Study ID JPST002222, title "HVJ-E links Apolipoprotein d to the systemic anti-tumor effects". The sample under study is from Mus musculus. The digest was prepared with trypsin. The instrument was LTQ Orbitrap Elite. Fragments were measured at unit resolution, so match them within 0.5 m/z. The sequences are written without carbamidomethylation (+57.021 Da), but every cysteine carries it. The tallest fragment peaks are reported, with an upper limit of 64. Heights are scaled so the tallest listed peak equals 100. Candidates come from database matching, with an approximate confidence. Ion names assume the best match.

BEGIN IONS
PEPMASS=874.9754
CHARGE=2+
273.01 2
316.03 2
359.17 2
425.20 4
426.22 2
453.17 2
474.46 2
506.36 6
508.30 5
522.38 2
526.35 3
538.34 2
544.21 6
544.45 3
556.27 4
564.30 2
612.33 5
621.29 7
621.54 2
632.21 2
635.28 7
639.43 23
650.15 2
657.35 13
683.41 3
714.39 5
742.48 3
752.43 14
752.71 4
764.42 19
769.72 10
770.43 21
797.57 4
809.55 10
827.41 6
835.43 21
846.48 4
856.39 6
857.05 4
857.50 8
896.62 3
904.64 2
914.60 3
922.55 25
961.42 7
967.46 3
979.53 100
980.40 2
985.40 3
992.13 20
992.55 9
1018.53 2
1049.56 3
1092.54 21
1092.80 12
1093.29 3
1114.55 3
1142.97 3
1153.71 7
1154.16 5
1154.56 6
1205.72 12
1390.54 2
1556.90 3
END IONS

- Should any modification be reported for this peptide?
  No, nothing to report.

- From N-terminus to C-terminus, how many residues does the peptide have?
  Number of residues: 16.

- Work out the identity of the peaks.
  359.17 is y3 | 506.36 is y4 | 635.28 is y5 | 764.42 is y6 | 835.43 is y7 | 922.55 is y8 | 979.53 is y9 | 1092.54 is y10 | 1205.72 is y11 | 544.21 is b5 | 657.35 is b6 | 770.43 is b7 | 827.41 is b8 | 914.60 is b9 | 985.40 is b10 | 1114.55 is b11 | 1390.54 is b13 | 904.64 is y8-H2O | 961.42 is y9-H2O | 526.35 is b5-H2O | 639.43 is b6-H2O | 752.43 is b7-H2O | 896.62 is b9-H2O | 967.46 is b10-H2O | 1556.90 is b15-H2O | 742.48 is a7 | 809.55 is b8-H2O or y15-H2O 2+ | 980.40 is y9 isotope

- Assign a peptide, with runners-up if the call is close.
  1. LLTSEILGSAEEFLAR	99%

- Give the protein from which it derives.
  Centrosomal protein 192 (Cep192, E9Q4Y4), residues 1578 to 1593 (other genes whose proteins hold it: 1).

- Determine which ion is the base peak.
  Identity of m/z 979.53: y9 - the last 9 residues (GSAEEFLAR), charge 1+.

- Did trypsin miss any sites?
  Zero missed sites.

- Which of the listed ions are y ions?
  y3, y4, y5, y6, y7, y8, y9, y10 and y11.